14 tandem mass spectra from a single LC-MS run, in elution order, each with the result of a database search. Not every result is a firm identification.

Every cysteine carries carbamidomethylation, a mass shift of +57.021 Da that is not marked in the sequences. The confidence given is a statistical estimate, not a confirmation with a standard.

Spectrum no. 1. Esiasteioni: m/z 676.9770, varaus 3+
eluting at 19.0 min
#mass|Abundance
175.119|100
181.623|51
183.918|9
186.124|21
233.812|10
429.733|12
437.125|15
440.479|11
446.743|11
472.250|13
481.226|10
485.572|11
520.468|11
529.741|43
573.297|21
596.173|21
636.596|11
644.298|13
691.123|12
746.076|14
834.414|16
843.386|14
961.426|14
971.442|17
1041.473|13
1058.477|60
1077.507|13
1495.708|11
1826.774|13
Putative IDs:
1. GKPSTDQEQPGDDTTEAPR 90%
Theoretical neutral mass: 2027.9032 Da
Bond coverage: 7 of 18
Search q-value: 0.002
Fragment matches: 175.119 is y1, 186.124 is b2, 472.250 is y4, 529.741 is y10++, 573.297 is y5, 843.386 is b8, 961.426 is y9, 971.442 is b9, 1058.477 is y10, 1826.774 is y17-NH3

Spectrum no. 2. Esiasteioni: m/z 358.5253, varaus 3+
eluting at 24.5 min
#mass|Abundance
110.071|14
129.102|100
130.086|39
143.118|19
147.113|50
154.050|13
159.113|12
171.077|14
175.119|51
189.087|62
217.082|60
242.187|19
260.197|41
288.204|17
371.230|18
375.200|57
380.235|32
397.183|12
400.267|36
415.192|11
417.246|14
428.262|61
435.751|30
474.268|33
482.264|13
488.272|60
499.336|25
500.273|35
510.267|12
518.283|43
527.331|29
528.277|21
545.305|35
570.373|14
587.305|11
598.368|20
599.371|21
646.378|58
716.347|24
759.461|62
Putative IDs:
1. ERELEEIR 90%
2. SEAQLQEIR 5%
Theoretical neutral mass: 1072.5513 Da
Bond coverage: 5 of 7
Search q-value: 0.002
Fragment matches for the first candidate: 175.119 is y1, 288.204 is y2, 397.183 is b3-H2O, 415.192 is b3, 417.246 is y3, 510.267 is b4-H2O, 528.277 is b4
Further peaks fit a co-eluting peptide: RISAVAVAER, charge 3, m/z 357.88; its peaks: 375.200 is y3, 428.262 is b4, 474.268 is y4, 527.331 is b5, 545.305 is y5, 598.368 is b6

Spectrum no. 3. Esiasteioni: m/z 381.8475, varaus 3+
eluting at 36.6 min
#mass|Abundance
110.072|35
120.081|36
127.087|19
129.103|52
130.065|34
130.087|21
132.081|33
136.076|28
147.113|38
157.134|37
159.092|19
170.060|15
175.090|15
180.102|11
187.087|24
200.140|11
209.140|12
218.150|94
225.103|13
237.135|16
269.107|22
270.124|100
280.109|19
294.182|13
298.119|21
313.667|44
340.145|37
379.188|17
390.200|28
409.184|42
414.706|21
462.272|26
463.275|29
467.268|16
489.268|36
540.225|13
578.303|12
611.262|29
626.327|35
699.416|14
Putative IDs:
1. EWAMHVGDAK 99%
Theoretical neutral mass: 1142.5179 Da
Bond coverage: 7 of 9
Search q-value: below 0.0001
Fragment matches: 110.072 is imm H, 129.103 is y1-H2O, 130.087 is y1-NH3, 147.113 is y1, 159.092 is imm W, 187.087 is y4-NH3++, 200.140 is y2-H2O, 218.150 is y2, 298.119 is b2-H2O, 313.667 is y6++, 340.145 is internal-AMH, 379.188 is y7++, 390.200 is y4, 409.184 is internal-HVGD, 414.706 is y8++, 489.268 is y5, 626.327 is y6

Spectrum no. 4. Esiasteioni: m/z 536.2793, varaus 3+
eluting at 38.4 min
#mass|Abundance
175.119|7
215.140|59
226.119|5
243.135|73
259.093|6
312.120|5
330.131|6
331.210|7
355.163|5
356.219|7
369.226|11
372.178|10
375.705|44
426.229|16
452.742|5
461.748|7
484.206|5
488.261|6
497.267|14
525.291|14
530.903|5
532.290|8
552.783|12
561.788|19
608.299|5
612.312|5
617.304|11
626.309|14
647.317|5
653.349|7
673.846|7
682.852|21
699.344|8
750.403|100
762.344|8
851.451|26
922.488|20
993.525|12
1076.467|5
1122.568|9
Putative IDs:
1. LELEEAATPQGHGVR 99%
Theoretical neutral mass: 1605.8111 Da
Bond coverage: 11 of 14
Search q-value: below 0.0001
Fragment matches: 175.119 is y1, 215.140 is a2, 226.119 is internal-PQ, 243.135 is b2, 259.093 is internal-EE, 312.120 is internal-EEA-H2O, 330.131 is internal-EEA, 331.210 is y3, 356.219 is b3, 372.178 is internal-ELE, 375.705 is y7++, 426.229 is y8++, 452.742 is y9-H2O++, 461.748 is y9++, 488.261 is y10-H2O++, 497.267 is y10++, 525.291 is y5, 552.783 is y11-H2O++, 561.788 is y11++, 617.304 is y12-H2O++, 626.309 is y12++, 653.349 is y6, 673.846 is y13-H2O++, 682.852 is y13++, 750.403 is y7, 851.451 is y8, 922.488 is y9, 993.525 is y10, 1122.568 is y11
Further peaks fit a co-eluting peptide: ARPATDSFDDYPPR, charge 3, m/z 536.59; its peaks: 369.226 is y3, 532.290 is y4, 612.312 is b6, 647.317 is y5, 699.344 is b7, 762.344 is y6, 1076.467 is b10

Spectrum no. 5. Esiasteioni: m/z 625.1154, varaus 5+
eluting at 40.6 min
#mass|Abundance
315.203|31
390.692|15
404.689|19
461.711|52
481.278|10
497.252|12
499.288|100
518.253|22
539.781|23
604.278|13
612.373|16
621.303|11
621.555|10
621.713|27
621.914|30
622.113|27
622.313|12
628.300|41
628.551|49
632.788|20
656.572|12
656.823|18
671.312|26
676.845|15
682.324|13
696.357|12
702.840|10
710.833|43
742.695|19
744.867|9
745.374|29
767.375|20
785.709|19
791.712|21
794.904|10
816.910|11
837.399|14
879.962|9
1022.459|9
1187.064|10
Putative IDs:
1. RPSTNDHNLGDGVGLVHSNTATEHIPSPAK 99%
Theoretical neutral mass: 3120.5337 Da
Bond coverage: 15 of 29
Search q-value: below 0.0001
Fragment matches: 315.203 is y3, 404.689 is b7++, 461.711 is b8++, 481.278 is y5-H2O, 497.252 is y14+++, 499.288 is y5, 518.253 is b9++, 604.278 is b11++, 612.373 is y6, 621.713 is parent-NH3^5, 621.914 is parent-NH3^5 iso1, 622.113 is parent-NH3^5 iso2, 622.313 is parent-NH3^5 iso3, 632.788 is b12++, 671.312 is b6, 676.845 is y13++, 682.324 is b13++, 696.357 is y21+++, 710.833 is b14++, 745.374 is y14++, 767.375 is b15++, 791.712 is b23+++, 794.904 is y15++, 816.910 is b16++, 837.399 is b24+++, 879.962 is y17++, 1187.064 is b23++

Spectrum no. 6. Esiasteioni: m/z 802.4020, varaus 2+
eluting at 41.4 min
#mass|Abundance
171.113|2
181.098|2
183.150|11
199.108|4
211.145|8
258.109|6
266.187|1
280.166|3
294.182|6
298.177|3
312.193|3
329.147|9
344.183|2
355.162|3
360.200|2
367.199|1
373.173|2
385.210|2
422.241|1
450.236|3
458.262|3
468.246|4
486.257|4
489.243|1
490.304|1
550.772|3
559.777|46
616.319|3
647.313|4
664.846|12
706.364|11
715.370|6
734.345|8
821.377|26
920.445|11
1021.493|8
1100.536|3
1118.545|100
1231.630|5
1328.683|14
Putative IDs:
1. SSTPLPTVSSSAENAR 99%
Theoretical neutral mass: 1602.7849 Da
Bond coverage: 11 of 15
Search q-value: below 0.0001
Fragment matches: 171.113 is internal-TP-CO, 181.098 is internal-TP-H2O, 183.150 is internal-PL-CO, 199.108 is internal-TP, 211.145 is internal-PL, 258.109 is b3-H2O, 280.166 is internal-PTV-H2O, 294.182 is internal-TPL-H2O, 298.177 is internal-PTV, 312.193 is internal-TPL, 355.162 is b4-H2O, 360.200 is y3, 373.173 is b4, 385.210 is internal-PTVS, 458.262 is a5, 468.246 is b5-H2O, 486.257 is b5, 489.243 is y4, 550.772 is y11-H2O++, 559.777 is y11++, 616.319 is y12++, 647.313 is y6, 664.846 is y13++, 706.364 is y14-H2O++, 715.370 is y14++, 734.345 is y7, 821.377 is y8, 920.445 is y9, 1021.493 is y10, 1100.536 is y11-H2O, 1118.545 is y11, 1231.630 is y12, 1328.683 is y13

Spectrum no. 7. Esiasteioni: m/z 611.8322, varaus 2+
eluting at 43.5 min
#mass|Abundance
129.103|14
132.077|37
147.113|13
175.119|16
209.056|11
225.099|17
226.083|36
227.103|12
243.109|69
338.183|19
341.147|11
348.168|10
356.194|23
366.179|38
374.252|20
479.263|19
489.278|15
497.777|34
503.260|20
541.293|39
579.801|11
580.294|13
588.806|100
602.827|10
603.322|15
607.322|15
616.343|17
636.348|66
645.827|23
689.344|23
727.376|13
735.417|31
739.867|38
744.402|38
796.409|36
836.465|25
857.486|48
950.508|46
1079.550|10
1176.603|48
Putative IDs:
1. [Acetyl]-VSHLQLNNGAK 99%
Theoretical neutral mass: 1221.6466 Da
Bond coverage: 7 of 10
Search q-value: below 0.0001
Source protein: aldose reductase (Akr1b1, G3HH30)
Fragment matches: 129.103 is y1-H2O, 147.113 is y1, 243.109 is internal-NGA, 338.183 is a3, 348.168 is b3-H2O, 356.194 is internal-QLN, 366.179 is b3, 479.263 is b4, 497.777 is y9++, 503.260 is y5, 541.293 is y10++, 602.827 is parent-H2O++, 603.322 is parent-NH3++, 607.322 is b5, 616.343 is y6, 727.376 is y7-NH3, 744.402 is y7, 857.486 is y8

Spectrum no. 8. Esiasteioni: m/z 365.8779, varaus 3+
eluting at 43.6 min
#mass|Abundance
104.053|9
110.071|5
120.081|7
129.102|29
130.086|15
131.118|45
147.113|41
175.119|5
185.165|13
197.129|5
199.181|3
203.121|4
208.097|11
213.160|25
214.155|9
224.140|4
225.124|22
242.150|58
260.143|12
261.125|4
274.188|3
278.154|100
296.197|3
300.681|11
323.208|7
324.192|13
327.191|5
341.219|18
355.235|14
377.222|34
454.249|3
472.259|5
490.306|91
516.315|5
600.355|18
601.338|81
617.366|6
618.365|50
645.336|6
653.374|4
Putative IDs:
1. LSELHLEVR 90%
Theoretical neutral mass: 1094.6084 Da
Bond coverage: 4 of 8
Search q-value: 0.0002
Source protein: Protein kinase C and casein kinase II substrate protein 3 (Pacsin3, G3GYK0)
Fragment matches: 110.071 is imm H, 175.119 is y1, 274.188 is y2, 327.191 is y5++, 516.315 is y4, 653.374 is y5

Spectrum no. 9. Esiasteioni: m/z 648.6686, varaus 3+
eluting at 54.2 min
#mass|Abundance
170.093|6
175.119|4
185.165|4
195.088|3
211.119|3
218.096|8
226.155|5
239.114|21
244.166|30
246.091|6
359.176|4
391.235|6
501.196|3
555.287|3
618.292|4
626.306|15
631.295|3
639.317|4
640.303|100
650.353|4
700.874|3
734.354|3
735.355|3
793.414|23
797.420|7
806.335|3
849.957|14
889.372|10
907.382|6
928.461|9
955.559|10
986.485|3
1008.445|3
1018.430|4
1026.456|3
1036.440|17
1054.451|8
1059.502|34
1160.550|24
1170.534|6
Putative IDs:
1. NMIGQDSDKPVQITIER 90%
Theoretical neutral mass: 1942.9782 Da
Bond coverage: 5 of 16
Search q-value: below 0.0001
Fragment matches: 175.119 is y1, 218.096 is a2, 246.091 is b2, 359.176 is b3, 700.874 is y12++, 793.414 is y14++, 849.957 is y15++, 955.559 is y8
Further peaks fit a co-eluting peptide: HTMMFSATFPK, charge 2, m/z 649.31; its peaks: 239.114 is b2, 244.166 is y2, 391.235 is y3, 501.196 is b4, 650.353 is y6, 797.420 is y7, 806.335 is b7, 907.382 is b8, 928.461 is y8, 1054.451 is b9, 1059.502 is y9, 1160.550 is y10

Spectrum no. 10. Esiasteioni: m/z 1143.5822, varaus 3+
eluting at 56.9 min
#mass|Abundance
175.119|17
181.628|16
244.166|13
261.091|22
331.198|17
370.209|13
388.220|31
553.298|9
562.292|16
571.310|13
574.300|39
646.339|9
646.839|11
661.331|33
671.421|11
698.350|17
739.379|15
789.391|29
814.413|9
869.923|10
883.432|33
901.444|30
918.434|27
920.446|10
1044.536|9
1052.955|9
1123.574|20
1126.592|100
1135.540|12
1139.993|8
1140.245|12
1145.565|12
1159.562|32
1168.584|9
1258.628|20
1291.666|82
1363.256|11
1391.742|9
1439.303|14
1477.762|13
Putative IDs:
1. LPVAEEQKGDTPASAAGDTLSVPAPTVQHEDAVK 60%
Fragment matches: 562.292 is y10++, 646.339 is y12++, 646.839 is y12++ iso1, 698.350 is y6, 739.379 is y14++, 1123.574 is y10, 1168.584 is b11, 1258.628 is y26-H2O++, 1291.666 is y12, 1477.762 is y14

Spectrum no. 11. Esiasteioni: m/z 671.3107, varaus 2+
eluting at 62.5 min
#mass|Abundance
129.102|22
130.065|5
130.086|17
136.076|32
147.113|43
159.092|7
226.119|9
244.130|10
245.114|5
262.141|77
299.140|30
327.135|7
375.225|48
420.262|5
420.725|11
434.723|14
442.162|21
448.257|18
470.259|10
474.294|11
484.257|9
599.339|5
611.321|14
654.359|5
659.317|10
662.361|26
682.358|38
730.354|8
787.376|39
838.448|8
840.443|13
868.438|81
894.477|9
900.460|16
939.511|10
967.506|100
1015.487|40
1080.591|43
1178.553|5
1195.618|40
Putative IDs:
1. YYDLGAYYSAR 99%
Theoretical neutral mass: 1340.6037 Da
Bond coverage: 6 of 10
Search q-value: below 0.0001
Source protein: NADH dehydrogenase [ubiquinone] 1 beta subcomplex subunit 10 (Ndufb10, G3HBP7)
Fragment matches: 136.076 is imm Y, 299.140 is a2, 327.135 is b2, 442.162 is b3, 659.317 is y5, 730.354 is y6, 787.376 is y7, 900.460 is y8, 1015.487 is y9, 1178.553 is y10

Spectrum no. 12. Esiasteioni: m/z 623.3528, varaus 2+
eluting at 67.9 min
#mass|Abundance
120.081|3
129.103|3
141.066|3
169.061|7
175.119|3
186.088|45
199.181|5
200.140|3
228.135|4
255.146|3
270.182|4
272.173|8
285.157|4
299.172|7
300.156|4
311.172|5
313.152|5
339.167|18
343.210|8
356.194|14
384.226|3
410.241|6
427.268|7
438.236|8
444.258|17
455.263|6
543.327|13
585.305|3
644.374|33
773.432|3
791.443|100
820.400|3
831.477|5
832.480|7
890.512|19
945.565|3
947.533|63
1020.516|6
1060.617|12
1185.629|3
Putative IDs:
1. ANLGVFTVTAPR 99%
Theoretical neutral mass: 1244.6877 Da
Bond coverage: 10 of 11
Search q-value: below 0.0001
Fragment matches: 120.081 is imm F, 169.061 is b2-NH3, 175.119 is y1, 186.088 is b2, 200.140 is internal-NL-CO, 228.135 is internal-NL, 255.146 is y2-NH3, 270.182 is internal-LGV, 272.173 is y2, 285.157 is internal-NLG, 299.172 is b3, 339.167 is b4-NH3, 343.210 is y3, 356.194 is b4, 384.226 is internal-NLGV, 427.268 is a5, 438.236 is b5-NH3, 444.258 is y4, 455.263 is b5, 543.327 is y5, 585.305 is b6-NH3, 644.374 is y6, 773.432 is y7-H2O, 791.443 is y7, 890.512 is y8, 947.533 is y9, 1060.617 is y10

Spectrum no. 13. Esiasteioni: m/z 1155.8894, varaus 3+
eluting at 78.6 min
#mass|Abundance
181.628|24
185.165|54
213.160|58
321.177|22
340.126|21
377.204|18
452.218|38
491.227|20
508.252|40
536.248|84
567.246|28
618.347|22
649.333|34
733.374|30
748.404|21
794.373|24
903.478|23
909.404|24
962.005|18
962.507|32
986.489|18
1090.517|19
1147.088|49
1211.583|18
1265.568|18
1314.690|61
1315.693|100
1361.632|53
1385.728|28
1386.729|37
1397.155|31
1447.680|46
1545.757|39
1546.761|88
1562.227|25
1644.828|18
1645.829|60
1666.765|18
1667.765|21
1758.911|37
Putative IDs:
1. LVMTQTAGNEIELGNEVGESKNEIDNLDMSSK 90%
Theoretical neutral mass: 3464.6287 Da
Bond coverage: 8 of 31
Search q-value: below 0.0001
Fragment matches: 185.165 is a2, 213.160 is b2, 321.177 is y3, 452.218 is y4, 567.246 is y5, 794.373 is y7, 909.404 is y8, 1265.568 is y11, 1666.765 is y15, 1667.765 is y31-H2O++

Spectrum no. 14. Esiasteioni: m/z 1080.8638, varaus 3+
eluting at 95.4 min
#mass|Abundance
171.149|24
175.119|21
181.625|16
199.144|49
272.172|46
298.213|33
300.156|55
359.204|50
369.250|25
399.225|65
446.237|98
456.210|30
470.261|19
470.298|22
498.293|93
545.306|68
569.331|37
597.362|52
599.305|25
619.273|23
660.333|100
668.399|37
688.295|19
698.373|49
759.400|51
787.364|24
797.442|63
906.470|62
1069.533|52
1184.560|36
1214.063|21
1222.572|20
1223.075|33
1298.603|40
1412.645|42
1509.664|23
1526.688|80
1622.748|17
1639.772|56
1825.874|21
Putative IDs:
1. VVVAEVAEPETQYSVLNNNDYFVDVSSPR 99%
Theoretical neutral mass: 3239.5623 Da
Bond coverage: 22 of 28
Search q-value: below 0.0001
Fragment matches: 171.149 is a2, 175.119 is y1, 199.144 is b2, 272.172 is y2, 298.213 is b3, 300.156 is internal-VAE, 359.204 is y3, 369.250 is b4, 399.225 is internal-VVAE, 446.237 is y4, 456.210 is internal-PETQ, 470.298 is a5, 498.293 is b5, 545.306 is y5, 597.362 is b6, 619.273 is internal-PETQY, 660.333 is y6, 668.399 is b7, 759.400 is y7, 797.442 is b8, 906.470 is y8, 1069.533 is y9, 1184.560 is y10, 1214.063 is y21-NH3++, 1222.572 is y21++, 1223.075 is y21++ iso1, 1298.603 is y11, 1412.645 is y12, 1509.664 is y13-NH3, 1526.688 is y13, 1622.748 is y14-NH3, 1639.772 is y14, 1825.874 is y16

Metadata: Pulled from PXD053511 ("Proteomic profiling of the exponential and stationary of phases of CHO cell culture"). Derived from Cricetulus griseus. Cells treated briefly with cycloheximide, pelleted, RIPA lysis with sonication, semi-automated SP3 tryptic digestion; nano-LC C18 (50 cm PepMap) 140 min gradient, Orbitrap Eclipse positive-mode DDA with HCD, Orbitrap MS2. Sample conditions: strain: CHO-K1GS (non-antibody producing); material: cell pellet; medium: CD FortiCHO with 4 mM L-glutamine; treatment: cycloheximide before harvest; dose: 100 µg/ml for 5 min; time: 96 h (exponential phase). Proteolytic enzyme: trypsin. Run on Orbitrap Eclipse, fragmented with HCD.